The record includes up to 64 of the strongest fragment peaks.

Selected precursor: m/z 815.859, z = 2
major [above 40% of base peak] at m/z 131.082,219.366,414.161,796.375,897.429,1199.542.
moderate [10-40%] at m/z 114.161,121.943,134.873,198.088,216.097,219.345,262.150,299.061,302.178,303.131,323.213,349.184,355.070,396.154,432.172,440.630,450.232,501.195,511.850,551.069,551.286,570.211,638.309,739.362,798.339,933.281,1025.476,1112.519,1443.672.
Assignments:
* 262.150 = y2 +SR
* 349.184 = y3 +S
* 450.232 = y4 +T
* 551.286 = y5 +T
* 638.309 = y6 +S
* 739.362 = y7 +T
* 796.375 = y8 +G
* 897.429 = y9 +T
* 1025.476 = y10 +Q
* 1112.519 = y11 +S
* 1199.542 = y12 +S
* 216.097 = b2 +(+57.02)-TG
* 303.131 = b3 +S
* 432.172 = b4 +E
* 198.088 = b2-H2O
* 414.161 = b4-H2O
* 501.195 = b5-H2O
* 131.082 = a1
Candidate: (+57.02)-TGSESSQTGTSTTSSR (70%)
Observed mass: 1629.703 Da

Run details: The sample was taken from Homo sapiens. Sample conditions: material: CD4+ T helper cells (TH0 culture); treatment: UV crosslinking; extract: oligo-dT RNA interactome capture eluate, RNase treated. The protease used was trypsin. The instrument in this experiment was Q Exactive HF; ions were fragmented by HCD.